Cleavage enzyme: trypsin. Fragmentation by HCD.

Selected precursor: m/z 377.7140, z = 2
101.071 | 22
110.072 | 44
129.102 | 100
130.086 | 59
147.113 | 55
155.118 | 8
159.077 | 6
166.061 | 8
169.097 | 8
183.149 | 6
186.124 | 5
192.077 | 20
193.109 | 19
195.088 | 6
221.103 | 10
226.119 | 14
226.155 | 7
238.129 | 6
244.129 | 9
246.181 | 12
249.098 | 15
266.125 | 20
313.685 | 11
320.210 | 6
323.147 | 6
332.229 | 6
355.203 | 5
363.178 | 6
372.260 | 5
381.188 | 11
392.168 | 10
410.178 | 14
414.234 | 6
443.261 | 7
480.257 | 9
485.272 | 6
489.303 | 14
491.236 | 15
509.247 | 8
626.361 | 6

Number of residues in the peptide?
Its length is 7 residues.

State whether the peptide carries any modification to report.
Yes, this peptide carries carbamidomethylation on the N-terminus.

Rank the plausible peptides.
- [Carbamidomethyl]-AHGSVVK: fairly confident, 90%

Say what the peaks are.
a1 (101.07), H immonium (110.07), y1-H2O (129.10), y1-NH3 (130.09), y1 (147.11), HG internal (195.09), GSV-H2O internal (226.12), a2 (238.13), GSV internal (244.13), y2 (246.18), b2 (266.13), y6++ (313.69), b3 (323.15), HGSV internal (381.19), b4-H2O (392.17), b4 (410.18), y5 (489.30), b5-H2O (491.24), b5 (509.25), y6 (626.36)

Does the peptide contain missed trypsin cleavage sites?
No missed cleavages.

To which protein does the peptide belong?
Cytochrome c oxidase subunit 4 isoform 1, mitochondrial (Cox4i1, P19783), residues 23 to 29.

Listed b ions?
b2, b3, b4 and b5.